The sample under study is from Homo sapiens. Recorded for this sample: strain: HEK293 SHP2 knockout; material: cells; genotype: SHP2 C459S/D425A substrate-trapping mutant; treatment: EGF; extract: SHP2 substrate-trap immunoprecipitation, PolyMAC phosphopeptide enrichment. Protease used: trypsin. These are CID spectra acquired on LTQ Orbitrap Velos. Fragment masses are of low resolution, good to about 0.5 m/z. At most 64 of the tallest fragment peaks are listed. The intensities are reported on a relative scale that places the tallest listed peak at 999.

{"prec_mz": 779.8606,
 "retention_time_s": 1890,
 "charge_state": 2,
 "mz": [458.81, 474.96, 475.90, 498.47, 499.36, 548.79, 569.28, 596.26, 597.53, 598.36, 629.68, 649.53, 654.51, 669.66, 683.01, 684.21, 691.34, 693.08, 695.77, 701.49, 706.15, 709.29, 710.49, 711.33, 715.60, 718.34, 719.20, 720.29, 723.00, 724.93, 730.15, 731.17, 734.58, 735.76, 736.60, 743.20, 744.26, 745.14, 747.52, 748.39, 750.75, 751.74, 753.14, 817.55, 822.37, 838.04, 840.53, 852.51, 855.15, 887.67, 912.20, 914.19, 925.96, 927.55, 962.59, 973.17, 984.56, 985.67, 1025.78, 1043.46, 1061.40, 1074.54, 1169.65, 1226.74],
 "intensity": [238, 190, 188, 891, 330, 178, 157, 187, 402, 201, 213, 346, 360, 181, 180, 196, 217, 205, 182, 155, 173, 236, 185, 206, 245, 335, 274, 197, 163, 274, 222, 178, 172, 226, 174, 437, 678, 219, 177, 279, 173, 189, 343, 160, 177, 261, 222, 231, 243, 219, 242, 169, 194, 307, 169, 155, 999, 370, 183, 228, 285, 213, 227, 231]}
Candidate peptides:
1. SSSAGGQGSY(ph)VPLLR	high, 90%
Calculated monoisotopic mass: 1557.7188 Da | Matched intensity: 32% | Cleavages seen: 9 of 14 | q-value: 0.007 | From protein: Lipolysis-stimulated lipoprotein receptor (LSR, Q86X29) | Species: Homo sapiens | Precursor neutral mass: 1557.707 Da | Residues whose order the peaks leave open: G6-Q7, P12-R15
What each peak is: 498.47 [y4], 597.53 [y5], 840.53 [y6], 927.55 [y7], 984.56 [y8], 1169.65 [y10], 1226.74 [y11], 649.53 [y12²⁺], 693.08 [y13²⁺], 1061.40 [b11], 1043.46 [b11-H2O], 499.36 [y4 iso1], 598.36 [y5 iso1], 985.67 [y8 iso1]